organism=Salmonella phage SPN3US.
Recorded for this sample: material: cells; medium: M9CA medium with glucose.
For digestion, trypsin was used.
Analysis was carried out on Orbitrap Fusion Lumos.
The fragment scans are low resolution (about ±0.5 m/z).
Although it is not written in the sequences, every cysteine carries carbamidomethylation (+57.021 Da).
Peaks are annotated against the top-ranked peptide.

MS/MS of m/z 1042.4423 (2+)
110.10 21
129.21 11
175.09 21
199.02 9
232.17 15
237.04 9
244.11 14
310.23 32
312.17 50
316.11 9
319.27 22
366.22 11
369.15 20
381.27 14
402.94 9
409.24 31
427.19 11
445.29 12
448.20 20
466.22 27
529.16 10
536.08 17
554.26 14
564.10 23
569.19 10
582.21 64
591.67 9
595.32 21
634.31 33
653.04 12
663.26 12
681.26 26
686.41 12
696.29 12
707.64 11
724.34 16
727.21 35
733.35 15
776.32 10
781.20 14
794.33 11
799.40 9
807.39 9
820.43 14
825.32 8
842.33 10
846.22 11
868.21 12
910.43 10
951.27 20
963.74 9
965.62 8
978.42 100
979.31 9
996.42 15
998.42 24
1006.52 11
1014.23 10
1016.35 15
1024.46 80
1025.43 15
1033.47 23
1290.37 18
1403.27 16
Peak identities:
y1: 175.09
y2: 232.17
y3: 369.15
y4: 529.16
y6: 727.21
y8: 1016.35
y10: 1290.37
y13²⁺: 820.43
b3: 316.11
b5: 582.21
b6: 681.26
b7: 794.33
b2-H2O: 199.02
b4-H2O: 427.19
b5-H2O: 564.10
b6-H2O: 663.26
b7-H2O: 776.32
a5: 554.26
prec-H2O²⁺: 1033.47
imm. H: 110.10
ID: ESVEHVLCNECPTCHGR
Assignment confidence: very high
Also possible: n/a
Modified residues: only the fixed ones
Explained intensity: 32%
Observed mass: 2082.870 Da
Residues whose order the peaks leave open: E1-V3, C8-N9, E10-C11, P12-T13